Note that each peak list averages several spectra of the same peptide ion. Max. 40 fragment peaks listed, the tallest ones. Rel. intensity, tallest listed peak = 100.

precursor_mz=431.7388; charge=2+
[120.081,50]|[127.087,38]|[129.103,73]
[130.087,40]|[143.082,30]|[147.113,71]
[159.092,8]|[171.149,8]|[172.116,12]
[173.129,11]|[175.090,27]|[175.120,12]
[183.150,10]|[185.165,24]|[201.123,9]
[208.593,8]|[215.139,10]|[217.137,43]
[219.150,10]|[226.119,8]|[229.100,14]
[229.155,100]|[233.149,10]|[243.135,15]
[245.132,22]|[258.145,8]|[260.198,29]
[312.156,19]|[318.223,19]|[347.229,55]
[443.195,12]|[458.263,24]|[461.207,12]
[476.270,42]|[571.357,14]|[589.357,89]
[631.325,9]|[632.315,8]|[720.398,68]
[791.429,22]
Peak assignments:
* 147.113 = y1 +K
* 260.198 = y2 +L
* 347.229 = y3 +S
* 476.270 = y4 +E
* 589.357 = y5 +L
* 720.398 = y6 +M
* 791.429 = y7 +A
* 143.082 = b2 +AA
* 129.103 = y1-H2O
* 130.087 = y1-NH3
* 458.263 = y4-H2O
* 173.129 = int(SL-CO)
* 201.123 = int(SL)
* 215.139 = int(LE-CO)
* 217.137 = int(ML-CO)
* 243.135 = int(LE)
* 245.132 = int(ML)
* 461.207 = int(MLES)
Possible peptides:
- AAMLESLK (very high, 99%)
Modified residues: none | Chemical formula: C37H67N9O12S | Calculated monoisotopic mass: 861.4630 Da | Backbone bonds with an ion: 7 of 7 | Source protein: Protein translocase subunit SecA (secA, P10408) | Protein positions: 812-819 | Species: Escherichia coli

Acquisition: In terms of species, the sample is from Escherichia coli. Fragmentation = HCD.